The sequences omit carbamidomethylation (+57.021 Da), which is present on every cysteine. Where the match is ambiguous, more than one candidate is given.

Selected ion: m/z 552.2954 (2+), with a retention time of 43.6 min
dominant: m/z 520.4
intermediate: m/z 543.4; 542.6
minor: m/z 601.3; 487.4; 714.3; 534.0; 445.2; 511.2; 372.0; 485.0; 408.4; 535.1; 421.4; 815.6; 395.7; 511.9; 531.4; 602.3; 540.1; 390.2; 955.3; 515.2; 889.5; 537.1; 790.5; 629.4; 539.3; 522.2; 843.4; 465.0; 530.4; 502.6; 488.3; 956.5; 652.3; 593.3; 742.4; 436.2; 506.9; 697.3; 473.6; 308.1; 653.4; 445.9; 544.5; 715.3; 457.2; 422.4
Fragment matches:
y4 487.4
y5 601.3
y7 815.6
y7 2+ 408.4
b3-H2O 372.0
precursor-H2O 2+ 543.4
y4 isotope 488.3
y5 isotope 602.3
Top candidate: (fo)-M(ox)LTINPSKR (0.75); M(ox)LT(fo)INPSKR (0.15)
Neutral mass: 1102.576 Da

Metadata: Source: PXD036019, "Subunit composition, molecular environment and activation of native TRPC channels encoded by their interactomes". Organisms in this study: Mus musculus and Rattus norvegicus. Recorded for this sample: material: brain plasma membrane-enriched fraction; extract: solubilised in ComplexioLyte CL-91. The sample was digested using trypsin. Fragmented using CID. Fragments were measured at unit resolution, so match them within 0.5 m/z.